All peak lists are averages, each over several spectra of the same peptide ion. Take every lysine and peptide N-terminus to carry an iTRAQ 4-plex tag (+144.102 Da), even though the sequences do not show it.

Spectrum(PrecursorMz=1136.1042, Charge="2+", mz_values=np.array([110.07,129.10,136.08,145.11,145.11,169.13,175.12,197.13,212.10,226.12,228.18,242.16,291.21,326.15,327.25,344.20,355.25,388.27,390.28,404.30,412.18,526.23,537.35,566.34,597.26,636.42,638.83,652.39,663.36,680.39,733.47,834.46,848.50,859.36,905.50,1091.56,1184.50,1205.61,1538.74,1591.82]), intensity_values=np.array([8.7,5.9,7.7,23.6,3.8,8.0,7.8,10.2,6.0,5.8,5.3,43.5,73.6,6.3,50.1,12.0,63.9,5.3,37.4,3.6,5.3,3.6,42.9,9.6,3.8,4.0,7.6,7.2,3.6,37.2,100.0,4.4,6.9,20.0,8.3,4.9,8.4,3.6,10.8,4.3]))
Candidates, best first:
  PIPNNPGAGENAFDPVFVK	secure
Modifications: only the fixed ones | Share of listed intensity explained: 87% | Residues the ladder does not order: P3-N4, P6-G7, G9-E10, A12-F13
Annotation: {"733.47": "y5", "291.21": "y1", "355.25": "b2", "327.25": "a2", "242.16": "b1", "537.35": "y3", "390.28": "y2", "680.39": "b5", "145.11": "tag ion", "344.20": "int. PVF", "1538.74": "b14", "197.13": "int. PV", "566.34": "b4", "905.50": "b8", "169.13": "int. PV-CO", "652.39": "a5", "848.50": "y6", "326.15": "int. PNN", "212.10": "int. PN", "226.12": "int. PGA", "412.18": "int. PGAGE", "1091.56": "b10", "834.46": "b7", "1591.82": "y14", "636.42": "y4", "663.36": "b5-NH3", "526.23": "int. PGAGEN", "1205.61": "b11"}

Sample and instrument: Species: Plasmodium falciparum. How were the ions fragmented? By HCD.